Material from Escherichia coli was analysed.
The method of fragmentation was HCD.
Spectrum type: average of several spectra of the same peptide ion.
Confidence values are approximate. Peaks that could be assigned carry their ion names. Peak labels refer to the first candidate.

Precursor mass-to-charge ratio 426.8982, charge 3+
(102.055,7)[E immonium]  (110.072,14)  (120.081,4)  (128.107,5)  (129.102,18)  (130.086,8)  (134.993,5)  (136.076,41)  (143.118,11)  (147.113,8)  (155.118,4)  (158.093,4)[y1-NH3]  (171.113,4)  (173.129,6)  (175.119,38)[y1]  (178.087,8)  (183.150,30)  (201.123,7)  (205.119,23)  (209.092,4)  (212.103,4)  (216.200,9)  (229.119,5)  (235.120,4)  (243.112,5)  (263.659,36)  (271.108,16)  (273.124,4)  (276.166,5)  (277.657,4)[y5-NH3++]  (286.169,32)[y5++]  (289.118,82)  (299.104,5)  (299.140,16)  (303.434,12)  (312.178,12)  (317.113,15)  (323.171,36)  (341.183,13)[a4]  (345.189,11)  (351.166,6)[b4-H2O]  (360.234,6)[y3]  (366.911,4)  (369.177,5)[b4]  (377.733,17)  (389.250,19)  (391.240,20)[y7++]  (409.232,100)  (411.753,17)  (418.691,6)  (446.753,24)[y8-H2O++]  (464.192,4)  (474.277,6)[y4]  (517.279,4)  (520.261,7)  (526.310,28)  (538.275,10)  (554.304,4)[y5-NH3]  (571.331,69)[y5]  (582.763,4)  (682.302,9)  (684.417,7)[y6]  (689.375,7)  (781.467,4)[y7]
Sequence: E(-18.01)GTVEPLPNGKR
Probability: 99%
Mods: cyclisation to pyroglutamate on E1 | Molecular formula: C55H91N17O18 | Calculated monoisotopic mass: 1277.6728 Da | Matched intensity: 26% | Bonds covered: 7 of 11